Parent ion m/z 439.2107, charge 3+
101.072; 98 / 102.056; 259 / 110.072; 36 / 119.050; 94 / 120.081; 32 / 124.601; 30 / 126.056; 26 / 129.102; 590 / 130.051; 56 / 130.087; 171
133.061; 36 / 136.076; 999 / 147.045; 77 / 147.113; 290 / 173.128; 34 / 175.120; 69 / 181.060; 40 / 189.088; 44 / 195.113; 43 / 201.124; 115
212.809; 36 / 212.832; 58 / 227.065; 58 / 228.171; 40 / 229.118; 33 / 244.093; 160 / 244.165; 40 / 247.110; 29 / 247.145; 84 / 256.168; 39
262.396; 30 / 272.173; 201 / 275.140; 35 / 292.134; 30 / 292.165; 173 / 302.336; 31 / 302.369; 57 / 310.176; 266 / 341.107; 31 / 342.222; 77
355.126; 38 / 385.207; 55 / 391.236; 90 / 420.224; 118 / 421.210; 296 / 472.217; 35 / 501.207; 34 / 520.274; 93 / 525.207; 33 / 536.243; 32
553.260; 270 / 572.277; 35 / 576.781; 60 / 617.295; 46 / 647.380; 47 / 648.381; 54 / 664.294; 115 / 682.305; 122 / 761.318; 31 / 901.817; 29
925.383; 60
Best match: YKVENEDQYK
How sure: confident, 99%
Modified residues: none
Mass error: +0.8 ppm
Bonds covered: 8 of 9
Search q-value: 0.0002
Source protein: Cytochrome c oxidase subunit 6, mitochondrial (COX6, P00427)
Residues: 113-122
Residues the ladder does not order: D7-Q8
Labelled peaks:
101.072,immonium Q
102.056,immonium E
129.102,y1-H2O
130.087,y1-NH3
136.076,immonium Y
147.113,y1
201.124,int(VE-CO)
228.171,int(KV)
229.118,int(VE)
244.093,int(EN)
275.140,b2-NH3
292.165,b2
310.176,y2
391.236,b3
420.224,y3-H2O
421.210,y3-NH3
520.274,b4
536.243,y4-NH3
553.260,y4
576.781,y9²⁺
617.295,b5-NH3
664.294,y5-H2O
682.305,y5
925.383,y7

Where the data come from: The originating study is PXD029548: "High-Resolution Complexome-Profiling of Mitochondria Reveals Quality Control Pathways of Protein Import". Origin (species): Saccharomyces cerevisiae. The sample: material: isolated mitochondria; extract: digitonin-solubilised protein complexes, blue native gel slice; fraction: gel slice 113. Enzyme: trypsin. The mass spectrometer used for acquisition was Orbitrap Exploris 480.